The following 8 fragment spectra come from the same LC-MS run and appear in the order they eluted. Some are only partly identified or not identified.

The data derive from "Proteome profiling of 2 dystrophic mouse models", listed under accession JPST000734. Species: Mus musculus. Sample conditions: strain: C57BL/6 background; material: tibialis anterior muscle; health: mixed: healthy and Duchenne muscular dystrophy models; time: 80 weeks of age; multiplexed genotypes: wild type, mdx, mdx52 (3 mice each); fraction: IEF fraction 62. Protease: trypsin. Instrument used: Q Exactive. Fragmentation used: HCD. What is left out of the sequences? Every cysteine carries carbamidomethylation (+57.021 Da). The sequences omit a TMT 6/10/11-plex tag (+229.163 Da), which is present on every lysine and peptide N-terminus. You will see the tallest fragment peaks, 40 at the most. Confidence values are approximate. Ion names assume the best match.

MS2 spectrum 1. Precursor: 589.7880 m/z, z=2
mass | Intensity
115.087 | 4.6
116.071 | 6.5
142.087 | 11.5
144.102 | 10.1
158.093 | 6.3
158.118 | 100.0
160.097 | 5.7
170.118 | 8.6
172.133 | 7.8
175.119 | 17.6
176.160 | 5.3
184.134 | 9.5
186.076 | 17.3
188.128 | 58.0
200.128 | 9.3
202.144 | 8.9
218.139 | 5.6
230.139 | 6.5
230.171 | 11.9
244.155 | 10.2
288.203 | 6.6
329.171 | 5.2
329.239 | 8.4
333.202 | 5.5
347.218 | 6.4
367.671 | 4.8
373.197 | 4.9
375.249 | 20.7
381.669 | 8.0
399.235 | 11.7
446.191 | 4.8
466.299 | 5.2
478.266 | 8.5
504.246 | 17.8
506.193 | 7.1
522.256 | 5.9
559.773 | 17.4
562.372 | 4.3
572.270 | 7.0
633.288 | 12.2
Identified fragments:
| m/z | ion |
|---|---|
| 175.119 | y1 |
| 288.203 | y2 |
| 329.239 | b1 |
| 466.299 | b2 |
| 633.288 | b3 |
| 381.669 | b4^2 |
| 446.191 | b5^2 |
| 158.093 | y1-NH3 |
| 399.235 | y3-H2O |
| 230.171 | cleaved tag |
Best match: VHEEEIR + a calcium ion in place of two protons (+37.947 Da) (site open) (prob. 0.90)
Protein: Desmin (Des, P31001)
Residues: 241-247

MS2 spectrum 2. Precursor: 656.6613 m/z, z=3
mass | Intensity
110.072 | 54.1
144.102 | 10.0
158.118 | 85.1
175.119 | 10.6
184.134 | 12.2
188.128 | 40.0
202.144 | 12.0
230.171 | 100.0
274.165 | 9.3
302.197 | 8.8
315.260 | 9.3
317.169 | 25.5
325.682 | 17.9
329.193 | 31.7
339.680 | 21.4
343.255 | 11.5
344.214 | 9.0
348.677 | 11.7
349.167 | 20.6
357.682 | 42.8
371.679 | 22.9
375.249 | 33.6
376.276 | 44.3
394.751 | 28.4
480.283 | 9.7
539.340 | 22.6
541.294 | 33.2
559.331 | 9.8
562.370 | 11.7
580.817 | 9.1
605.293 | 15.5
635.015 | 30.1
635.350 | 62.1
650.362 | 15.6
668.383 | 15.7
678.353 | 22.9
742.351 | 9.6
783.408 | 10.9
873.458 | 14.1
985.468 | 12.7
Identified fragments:
| m/z | ion |
|---|---|
| 376.276 | y1 |
| 539.340 | y2 |
| 668.383 | y3 |
| 783.408 | y4 |
| 985.468 | y6 |
| 344.214 | b1 |
| 605.293 | b3 |
| 742.351 | b4 |
| 371.679 | b4^2 |
| 541.294 | b3-CH4SO |
| 678.353 | b4-CH4SO |
| 110.072 | immonium H |
| 230.171 | cleaved tag |
Best match: NM[Oxidation]NHIQSDN[Deamidated]EYK (prob. 0.90)
Matched intensity: 38%
Backbone bonds with an ion: 8 of 11
Protein: Nebulin (Neb, A0A571BF58)
Residues: 2153-2164

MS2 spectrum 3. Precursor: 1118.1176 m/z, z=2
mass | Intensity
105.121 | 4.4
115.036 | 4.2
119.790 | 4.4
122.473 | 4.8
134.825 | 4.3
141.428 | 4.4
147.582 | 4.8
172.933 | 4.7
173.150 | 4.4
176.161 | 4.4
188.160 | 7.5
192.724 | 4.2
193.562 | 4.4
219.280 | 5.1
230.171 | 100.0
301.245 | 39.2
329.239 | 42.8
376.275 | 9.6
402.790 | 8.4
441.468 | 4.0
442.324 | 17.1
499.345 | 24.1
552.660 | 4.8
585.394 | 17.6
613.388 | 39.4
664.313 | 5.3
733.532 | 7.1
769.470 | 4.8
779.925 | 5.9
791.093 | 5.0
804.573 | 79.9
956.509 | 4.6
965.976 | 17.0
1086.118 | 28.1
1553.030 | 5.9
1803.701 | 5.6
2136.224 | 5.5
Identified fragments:
| m/z | ion |
|---|---|
| 376.275 | y1 |
| 733.532 | y2 |
| 804.573 | y3 |
| 329.239 | b1 |
| 442.324 | b2 |
| 499.345 | b3 |
| 613.388 | b4 |
| 301.245 | a1 |
| 585.394 | a4 |
| 1086.118 | prec-CH4SO^2 |
| 230.171 | cleaved tag |
Best match: VLGNPSNEEM[Oxidation]N[Deamidated]AKK (prob. 0.90)
Matched intensity: 74%
Backbone bonds with an ion: 7 of 13
Protein: Myosin light chain 1/3, skeletal muscle isoform (Myl1, P05977)
Residues: 88-101

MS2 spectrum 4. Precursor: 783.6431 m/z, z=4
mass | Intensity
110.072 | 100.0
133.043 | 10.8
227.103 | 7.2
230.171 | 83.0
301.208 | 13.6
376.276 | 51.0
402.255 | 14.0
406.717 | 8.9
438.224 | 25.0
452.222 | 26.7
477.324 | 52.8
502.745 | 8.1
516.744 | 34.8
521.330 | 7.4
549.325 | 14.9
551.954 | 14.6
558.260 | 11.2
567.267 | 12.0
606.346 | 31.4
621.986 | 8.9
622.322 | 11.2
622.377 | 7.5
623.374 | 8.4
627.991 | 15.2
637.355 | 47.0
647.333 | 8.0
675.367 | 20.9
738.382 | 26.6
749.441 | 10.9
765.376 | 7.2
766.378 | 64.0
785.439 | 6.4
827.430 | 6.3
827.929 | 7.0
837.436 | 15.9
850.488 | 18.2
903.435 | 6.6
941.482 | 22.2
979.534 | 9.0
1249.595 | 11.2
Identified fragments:
| m/z | ion |
|---|---|
| 376.276 | y1 |
| 477.324 | y2 |
| 637.355 | y3 |
| 837.436 | y5 |
| 1249.595 | y9 |
| 301.208 | b1 |
| 402.255 | b2 |
| 549.325 | b3 |
| 606.346 | b4 |
| 766.378 | b5 |
| 903.435 | b6 |
| 452.222 | b6^2 |
| 516.744 | b7^2 |
| 567.267 | b8^2 |
| 827.430 | b10^2 |
| 551.954 | b10^3 |
| 941.482 | b12^2 |
| 627.991 | b12^3 |
| 765.376 | b16^3 |
| 558.260 | b8-H2O^2 |
| 521.330 | a3 |
| 738.382 | a5 |
| 227.103 | internal-PE |
| 622.377 | internal-TYK |
| 749.441 | internal-YKLD |
| 110.072 | immonium H |
| 133.043 | immonium C(cam) |
| 230.171 | cleaved tag |
| 827.929 | b10^2 13C |
Best match: ATFGCHETYKLDGPEEAECTK at M+1 (prob. 0.99)
Matched intensity: 85%
Backbone bonds with an ion: 14 of 20

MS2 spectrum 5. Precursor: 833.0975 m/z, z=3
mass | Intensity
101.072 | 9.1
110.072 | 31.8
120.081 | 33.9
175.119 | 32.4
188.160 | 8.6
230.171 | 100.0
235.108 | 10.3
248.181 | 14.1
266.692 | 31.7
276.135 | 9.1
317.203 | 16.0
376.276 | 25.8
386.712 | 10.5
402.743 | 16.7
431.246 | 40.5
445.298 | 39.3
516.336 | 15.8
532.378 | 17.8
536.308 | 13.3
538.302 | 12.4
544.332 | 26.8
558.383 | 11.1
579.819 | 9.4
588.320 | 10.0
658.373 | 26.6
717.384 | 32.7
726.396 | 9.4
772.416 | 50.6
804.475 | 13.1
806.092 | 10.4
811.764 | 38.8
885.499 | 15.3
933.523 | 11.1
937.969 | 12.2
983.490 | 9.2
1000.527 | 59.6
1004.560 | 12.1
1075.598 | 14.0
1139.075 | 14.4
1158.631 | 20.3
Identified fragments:
| m/z | ion |
|---|---|
| 175.119 | y1 |
| 532.378 | y2 |
| 266.692 | y2^2 |
| 804.475 | y4 |
| 402.743 | y4^2 |
| 933.523 | y5 |
| 1004.560 | y6 |
| 1075.598 | y7 |
| 538.302 | y7^2 |
| 317.203 | b1 |
| 431.246 | b2 |
| 544.332 | b3 |
| 658.373 | b4 |
| 772.416 | b5 |
| 885.499 | b6 |
| 1000.527 | b7 |
| 1158.631 | y8-CH4SO |
| 516.336 | a3 |
| 811.764 | prec-CH4SO^3 |
| 276.135 | internal-FQ |
| 101.072 | immonium Q |
| 120.081 | immonium F |
| 230.171 | cleaved tag |
Best match: SNLNNIDFQM[Oxidation]AAEE[Methyl]EKR (prob. 0.45); else SNLNNIDFQM[Oxidation]AAEEE[Methyl]KR (prob. 0.45)
The peaks do not settle the modification site.
Protein: Adenylosuccinate lyase (Adsl, P54822)
Residues: 67-83

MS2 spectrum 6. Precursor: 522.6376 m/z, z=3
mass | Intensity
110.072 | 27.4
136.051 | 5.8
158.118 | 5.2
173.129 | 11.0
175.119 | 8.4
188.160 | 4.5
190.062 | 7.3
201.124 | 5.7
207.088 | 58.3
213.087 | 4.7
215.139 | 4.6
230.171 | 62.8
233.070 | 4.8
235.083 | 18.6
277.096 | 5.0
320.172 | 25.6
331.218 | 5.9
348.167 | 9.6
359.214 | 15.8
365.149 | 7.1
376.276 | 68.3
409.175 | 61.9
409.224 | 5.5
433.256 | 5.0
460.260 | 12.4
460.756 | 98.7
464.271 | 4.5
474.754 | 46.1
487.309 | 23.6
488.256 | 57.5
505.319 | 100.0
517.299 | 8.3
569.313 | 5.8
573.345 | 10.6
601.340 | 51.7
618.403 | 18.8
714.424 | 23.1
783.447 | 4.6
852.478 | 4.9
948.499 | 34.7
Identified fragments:
| m/z | ion |
|---|---|
| 376.276 | y1 |
| 505.319 | y2 |
| 618.403 | y3 |
| 852.478 | y5 |
| 359.214 | b1 |
| 488.256 | b2 |
| 601.340 | b3 |
| 714.424 | b4 |
| 948.499 | b6 |
| 474.754 | b6^2 |
| 487.309 | y2-H2O |
| 331.218 | a1 |
| 460.260 | a2 |
| 573.345 | a3 |
| 783.447 | prec^2 |
| 207.088 | internal-D[Dehydrated]H-CO |
| 235.083 | internal-D[Dehydrated]H |
| 348.167 | internal-LD[Dehydrated]H |
| 110.072 | immonium H |
| 230.171 | cleaved tag |
Best match: EELLD[Dehydrated]HLEK (prob. 0.90)
Matched intensity: 69%
Backbone bonds with an ion: 7 of 8
Protein: Tropomodulin-1 (Tmod1, P49813)
Residues: 65-73

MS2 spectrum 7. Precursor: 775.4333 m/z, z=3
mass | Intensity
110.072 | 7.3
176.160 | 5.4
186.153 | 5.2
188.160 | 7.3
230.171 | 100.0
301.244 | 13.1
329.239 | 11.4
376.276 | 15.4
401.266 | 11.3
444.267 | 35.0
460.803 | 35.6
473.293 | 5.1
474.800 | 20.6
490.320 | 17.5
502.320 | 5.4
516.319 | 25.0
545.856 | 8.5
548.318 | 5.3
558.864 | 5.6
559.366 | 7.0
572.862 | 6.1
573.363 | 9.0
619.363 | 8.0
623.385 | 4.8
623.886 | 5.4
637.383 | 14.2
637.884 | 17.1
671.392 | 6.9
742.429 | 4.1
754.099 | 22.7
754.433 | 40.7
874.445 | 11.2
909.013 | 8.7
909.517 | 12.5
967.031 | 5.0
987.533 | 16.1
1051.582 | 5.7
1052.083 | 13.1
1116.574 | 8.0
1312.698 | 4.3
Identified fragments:
| m/z | ion |
|---|---|
| 376.276 | y1 |
| 490.320 | y2 |
| 619.363 | y3 |
| 874.445 | y6 |
| 987.533 | y7 |
| 1116.574 | y8 |
| 329.239 | b1 |
| 444.267 | b2 |
| 401.266 | b3^2 |
| 474.800 | b4^2 |
| 548.318 | b5^2 |
| 473.293 | y2-NH3 |
| 1312.698 | y10-CH4SO |
| 301.244 | a1 |
| 754.099 | prec-CH4SO^3 |
| 230.171 | cleaved tag |
| 754.433 | prec-CH4SO^3 13C |
Best match: VDKFM[Oxidation]IELD[Dehydrated]GTENK (prob. 0.85)
Matched intensity: 61%
Backbone bonds with an ion: 11 of 13
Protein: Beta-enolase (Eno3, P21550)
Residues: 90-103

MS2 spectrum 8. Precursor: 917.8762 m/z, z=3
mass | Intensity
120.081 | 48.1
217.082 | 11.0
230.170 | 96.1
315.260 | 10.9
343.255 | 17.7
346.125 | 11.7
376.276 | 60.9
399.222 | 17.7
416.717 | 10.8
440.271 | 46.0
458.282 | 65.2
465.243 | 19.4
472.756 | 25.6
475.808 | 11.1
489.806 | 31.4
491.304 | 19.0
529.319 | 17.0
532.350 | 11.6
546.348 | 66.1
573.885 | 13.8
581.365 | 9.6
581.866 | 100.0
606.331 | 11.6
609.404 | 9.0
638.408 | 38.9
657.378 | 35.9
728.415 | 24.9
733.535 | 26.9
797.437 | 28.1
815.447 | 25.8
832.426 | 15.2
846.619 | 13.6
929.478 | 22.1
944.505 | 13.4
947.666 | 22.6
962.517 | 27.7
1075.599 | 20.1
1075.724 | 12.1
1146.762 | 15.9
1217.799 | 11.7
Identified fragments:
| m/z | ion |
|---|---|
| 376.276 | y1 |
| 733.535 | y2 |
| 846.619 | y3 |
| 947.666 | y4 |
| 1075.724 | y5 |
| 1146.762 | y6 |
| 573.885 | y6^2 |
| 1217.799 | y7 |
| 609.404 | y7^2 |
| 343.255 | b1 |
| 458.282 | b2 |
| 529.319 | b3 |
| 657.378 | b4 |
| 728.415 | b5 |
| 815.447 | b6 |
| 962.517 | b7 |
| 1075.599 | b8 |
| 440.271 | b2-H2O |
| 797.437 | b6-H2O |
| 944.505 | b7-H2O |
| 315.260 | a1 |
| 217.082 | internal-SE |
| 346.125 | internal-SEE |
| 120.081 | immonium F |
| 230.170 | cleaved tag |
Best match: LDAQASFLSEELAAQTIKK at M+1 (prob. 0.99)
Matched intensity: 63%
Backbone bonds with an ion: 15 of 18
Protein: Inter-alpha-trypsin inhibitor heavy chain H1 (Itih1, Q61702)
Residues: 202-220